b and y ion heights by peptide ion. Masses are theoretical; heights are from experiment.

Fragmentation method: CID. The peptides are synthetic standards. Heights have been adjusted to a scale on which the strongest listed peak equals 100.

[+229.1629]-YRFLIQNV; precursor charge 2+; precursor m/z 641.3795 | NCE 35
1050.63[11] "b_6"
922.57[12] "b_5"
889.53[3] "y_7"
809.49[6] "b_4"
733.42[1] "y_6"
696.40[4] "b_3"
586.36[3] "y_5"
582.84[100] "b_7 2+"
549.33[8] "b_2"
525.82[39] "b_6 2+"
473.27[3] "y_4"
461.79[8] "b_5 2+"
445.27[1] "y_7 2+"
405.25[3] "b_4 2+"
393.23[2] "b_1"
360.19[2] "y_3"
232.13[2] "y_2"

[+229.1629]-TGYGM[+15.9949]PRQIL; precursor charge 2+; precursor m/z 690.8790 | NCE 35
1050.54[23] "y_9"
1008.51[3] "b_7"
993.52[7] "y_8"
830.46[15] "y_7"
773.43[4] "y_6"
755.36[60] "b_5"
626.40[72] "y_5"
625.33[100] "b_9 2+"
608.32[29] "b_4"
568.79[37] "b_8 2+"
551.30[26] "b_3"
529.35[8] "y_4"
525.77[2] "y_9 2+"
504.76[26] "b_7 2+"
497.26[2] "y_8 2+"
388.24[11] "b_2"
373.24[2] "y_3"
331.22[22] "b_1"
313.70[3] "y_5 2+"
245.19[2] "y_2"

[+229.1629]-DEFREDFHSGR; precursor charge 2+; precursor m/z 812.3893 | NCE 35
1449.66[6] "b_10"
1305.61[2] "b_8"
1279.58[7] "y_10"
1168.55[2] "b_7"
1150.54[10] "y_9"
1021.48[83] "b_6"
1003.47[9] "y_8"
906.45[8] "b_5"
847.37[6] "y_7"
777.41[6] "b_4"
725.33[17] "b_10 2+"
718.33[12] "y_6"
696.82[3] "b_9 2+"
653.31[5] "b_8 2+"
640.29[95] "y_10 2+"
603.30[100] "y_5"
584.78[2] "b_7 2+"
575.77[18] "y_9 2+"
511.24[2] "b_6 2+"
474.24[8] "b_2"
456.23[3] "y_4"
345.20[13] "b_1"
319.17[2] "y_3"

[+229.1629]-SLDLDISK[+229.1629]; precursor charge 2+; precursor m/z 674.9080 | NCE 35
1032.61[12] "y_7"
973.54[8] "b_7"
919.53[20] "y_6"
886.51[16] "b_6"
804.50[83] "y_5"
773.42[98] "b_5"
691.42[17] "y_4"
658.40[11] "b_4"
576.39[98] "y_3"
545.31[100] "b_3"
463.31[23] "y_2"
430.29[9] "b_2"
402.76[4] "y_5 2+"
376.28[14] "y_1"
317.20[11] "b_1"

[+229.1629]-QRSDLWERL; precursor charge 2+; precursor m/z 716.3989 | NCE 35
1144.59[22] "b_7"
1015.55[5] "b_6"
918.47[7] "y_7"
831.44[2] "y_6"
829.47[2] "b_5"
650.85[100] "b_8 2+"
603.32[46] "y_4"
601.36[5] "b_3"
572.80[10] "b_7 2+"
514.33[7] "b_2"
358.23[7] "b_1"
288.20[12] "y_2"

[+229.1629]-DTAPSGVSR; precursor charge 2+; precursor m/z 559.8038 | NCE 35
944.49[31] "b_8"
857.46[53] "b_7"
774.41[100] "y_8"
758.39[50] "b_6"
701.37[15] "b_5"
673.36[34] "y_7"
614.33[3] "b_4"
602.33[51] "y_6"
517.28[74] "b_3"
505.27[3] "y_5"
446.24[27] "b_2"
418.24[14] "y_4"
361.22[2] "y_3"
345.20[57] "b_1"
262.15[3] "y_2"
175.12[11] "y_1"

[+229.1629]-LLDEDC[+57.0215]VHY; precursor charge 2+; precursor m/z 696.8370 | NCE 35
1074.53[100] "b_7"
1050.42[4] "y_8"
975.47[27] "b_6"
937.34[2] "y_7"
822.31[14] "y_6"
815.43[26] "b_5"
700.41[3] "b_4"
606.30[98] "b_8 2+"
578.24[13] "y_4"
571.37[29] "b_3"
525.71[1] "y_8 2+"
469.17[3] "y_7 2+"
456.34[4] "b_2"
418.21[2] "y_3"
343.25[4] "b_1"
319.14[26] "y_2"

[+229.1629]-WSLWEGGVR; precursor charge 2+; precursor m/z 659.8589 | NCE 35
1144.60[14] "b_8"
1045.53[20] "b_7"
988.51[8] "b_6"
931.49[87] "b_5"
903.47[64] "y_8"
816.44[12] "y_7"
802.44[21] "b_4"
703.35[19] "y_6"
616.37[24] "b_3"
517.27[7] "y_5"
503.28[15] "b_2"
416.25[25] "b_1"
388.23[100] "y_4"
331.21[2] "y_3"